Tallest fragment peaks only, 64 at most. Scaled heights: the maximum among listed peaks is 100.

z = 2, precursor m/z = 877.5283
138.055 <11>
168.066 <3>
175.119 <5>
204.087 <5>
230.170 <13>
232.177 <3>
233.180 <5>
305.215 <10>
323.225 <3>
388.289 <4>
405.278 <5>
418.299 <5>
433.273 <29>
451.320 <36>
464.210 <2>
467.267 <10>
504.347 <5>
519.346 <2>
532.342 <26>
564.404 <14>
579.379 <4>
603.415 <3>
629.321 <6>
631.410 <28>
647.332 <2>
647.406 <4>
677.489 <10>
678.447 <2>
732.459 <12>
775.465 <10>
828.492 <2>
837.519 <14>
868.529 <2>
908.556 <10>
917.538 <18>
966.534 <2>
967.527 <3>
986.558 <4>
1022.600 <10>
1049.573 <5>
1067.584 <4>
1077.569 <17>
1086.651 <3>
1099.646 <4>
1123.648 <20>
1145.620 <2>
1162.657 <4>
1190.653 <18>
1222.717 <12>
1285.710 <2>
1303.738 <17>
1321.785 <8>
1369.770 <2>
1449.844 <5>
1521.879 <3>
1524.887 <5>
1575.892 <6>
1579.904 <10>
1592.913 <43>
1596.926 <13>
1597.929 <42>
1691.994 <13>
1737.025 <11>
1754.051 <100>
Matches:
  (+304.21)-QVVTNAC(+57.02)LIK(+304.21) (0.99)
Modifications: a TMTpro tag on the N-terminus, carbamidomethylation on C7 and a TMTpro tag on K10 | Theoretical neutral mass: 1753.0417 Da | Precursor mass error: +0.2 ppm | Intensity explained: 61% | Cleavages seen: 9 of 9 | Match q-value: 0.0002 | Measured neutral mass: 1753.042 Da
Annotation: 305.22 whole tag; 405.28 a1; 433.27 b1; 451.32 y1; 504.35 a2; 532.34 b2; 564.40 y2; 603.42 a3; 631.41 b3; 677.49 y3; 732.46 b4; 828.49 b5-H2O; 837.52 y4; 868.53 parent-H2O++; 908.56 y5; 917.54 b6; 1022.60 y6; 1049.57 a7; 1077.57 b7; 1123.65 y7; 1162.66 a8; 1190.65 b8; 1222.72 y8; 1303.74 b9; 1321.79 y9; 1754.05 parent

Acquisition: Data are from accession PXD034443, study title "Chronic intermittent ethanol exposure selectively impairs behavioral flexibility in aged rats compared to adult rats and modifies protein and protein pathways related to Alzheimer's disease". Sampled organism(s): Rattus norvegicus. Experimental condition: material: hippocampus; time: young adult (8 weeks old at start); tmt mix: ethanol gavage and water gavage rats; fraction: 12. The protein sample was treated with trypsin for digestion. The mass spectrometer used for acquisition was Q Exactive HF.